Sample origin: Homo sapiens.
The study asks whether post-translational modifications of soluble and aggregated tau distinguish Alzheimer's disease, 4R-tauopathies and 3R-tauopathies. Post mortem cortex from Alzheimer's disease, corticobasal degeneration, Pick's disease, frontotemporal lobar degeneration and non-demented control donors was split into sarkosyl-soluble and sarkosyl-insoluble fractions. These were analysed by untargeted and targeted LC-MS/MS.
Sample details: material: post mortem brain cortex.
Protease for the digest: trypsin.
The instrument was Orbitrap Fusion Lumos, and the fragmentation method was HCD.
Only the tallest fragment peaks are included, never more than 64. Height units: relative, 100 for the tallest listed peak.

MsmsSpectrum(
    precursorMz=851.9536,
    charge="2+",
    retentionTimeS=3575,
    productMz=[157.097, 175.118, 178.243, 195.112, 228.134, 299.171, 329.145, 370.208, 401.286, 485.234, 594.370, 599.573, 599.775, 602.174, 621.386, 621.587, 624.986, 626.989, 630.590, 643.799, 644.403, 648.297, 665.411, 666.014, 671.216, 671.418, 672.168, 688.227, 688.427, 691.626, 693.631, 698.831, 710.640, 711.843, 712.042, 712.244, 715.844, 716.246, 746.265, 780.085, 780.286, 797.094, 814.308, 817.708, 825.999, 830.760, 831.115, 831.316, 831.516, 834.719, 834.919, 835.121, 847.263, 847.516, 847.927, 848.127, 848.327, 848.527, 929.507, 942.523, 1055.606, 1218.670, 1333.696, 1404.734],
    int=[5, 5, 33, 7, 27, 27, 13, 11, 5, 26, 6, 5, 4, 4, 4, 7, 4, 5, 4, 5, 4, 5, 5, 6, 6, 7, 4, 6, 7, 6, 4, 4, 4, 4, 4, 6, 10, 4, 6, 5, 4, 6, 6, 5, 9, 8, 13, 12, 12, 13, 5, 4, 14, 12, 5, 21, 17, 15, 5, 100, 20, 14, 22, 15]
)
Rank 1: [+43.0058]-IAAADYIPTVEDILR, highly likely
Mods: carbamylation on the N-terminus
Calculated monoisotopic mass: 1701.8938 Da
Precursor mass error: -0.6 ppm
Matched intensity: 44%
Protein match: Guanine nucleotide-binding protein G(z) subunit alpha (GNAZ, P19086)
Protein positions: 163-177
Observed mass: 1701.893 Da
Identified fragments: 157.097 = b1; 175.118 = y1; 228.134 = b2; 299.171 = b3; 329.145 = internal AAAD; 370.208 = b4; 401.286 = y3; 485.234 = b5; 648.297 = b6; 942.523 = y8; 1055.606 = y9; 1218.670 = y10; 1333.696 = y11; 1404.734 = y12